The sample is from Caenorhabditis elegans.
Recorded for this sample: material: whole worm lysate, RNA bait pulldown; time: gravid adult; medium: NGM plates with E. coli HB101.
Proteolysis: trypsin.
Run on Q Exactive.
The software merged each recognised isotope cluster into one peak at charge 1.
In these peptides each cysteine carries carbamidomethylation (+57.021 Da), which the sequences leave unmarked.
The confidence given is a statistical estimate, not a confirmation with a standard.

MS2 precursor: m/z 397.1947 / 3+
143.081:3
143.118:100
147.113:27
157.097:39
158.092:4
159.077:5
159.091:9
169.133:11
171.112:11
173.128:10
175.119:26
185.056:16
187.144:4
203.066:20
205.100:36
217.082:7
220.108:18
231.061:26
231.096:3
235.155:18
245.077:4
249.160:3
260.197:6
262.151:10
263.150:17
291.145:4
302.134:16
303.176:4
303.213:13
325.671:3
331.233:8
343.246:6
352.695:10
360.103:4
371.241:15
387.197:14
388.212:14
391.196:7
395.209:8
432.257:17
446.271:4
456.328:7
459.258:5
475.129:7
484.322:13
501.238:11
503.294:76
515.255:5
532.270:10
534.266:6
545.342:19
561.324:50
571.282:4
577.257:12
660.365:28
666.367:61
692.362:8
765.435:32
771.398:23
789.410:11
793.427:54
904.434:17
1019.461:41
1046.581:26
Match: GLDDEDIERK - 0.99
Modifications: none | Chemical formula: C48H80N14O21 | Calculated monoisotopic mass: 1188.5622 Da | Precursor error: +0.0 ppm | Bonds covered: 8 of 9 | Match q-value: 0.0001 | From protein: SRRM2 protein homolog rsr-2 (rsr-2, Q9U213) | Protein positions: 80-89 | Organism: Caenorhabditis elegans | Observed mass: 1188.562 Da | Residues the ladder does not order: G1-L2
Peak assignments:
143.081:3 (?)
143.118:100 (a2)
147.113:27 (y1)
157.097:39 (?)
158.092:4 (?)
159.077:5 (?)
159.091:9 (?)
169.133:11 (?)
171.112:11 (b2)
173.128:10 (?)
175.119:26 (?)
185.056:16 (?)
187.144:4 (?)
203.066:20 (?)
205.100:36 (?)
217.082:7 (?)
220.108:18 (?)
231.061:26 (?)
231.096:3 (?)
235.155:18 (?)
245.077:4 (?)
249.160:3 (?)
260.197:6 (?)
262.151:10 (?)
263.150:17 (?)
291.145:4 (?)
302.134:16 (?)
303.176:4 (?)
303.213:13 (y2)
325.671:3 (?)
331.233:8 (?)
343.246:6 (?)
352.695:10 (?)
360.103:4 (internal DDE)
371.241:15 (?)
387.197:14 (?)
388.212:14 (?)
391.196:7 (?)
395.209:8 (y6^2)
432.257:17 (y3)
446.271:4 (?)
456.328:7 (?)
459.258:5 (?)
475.129:7 (internal DDED)
484.322:13 (?)
501.238:11 (?)
503.294:76 (?)
515.255:5 (?)
532.270:10 (?)
534.266:6 (?)
545.342:19 (y4)
561.324:50 (?)
571.282:4 (?)
577.257:12 (?)
660.365:28 (y5)
666.367:61 (?)
692.362:8 (?)
765.435:32 (?)
771.398:23 (y6-18)
789.410:11 (y6)
793.427:54 (?)
904.434:17 (y7)
1019.461:41 (y8)
1046.581:26 (?)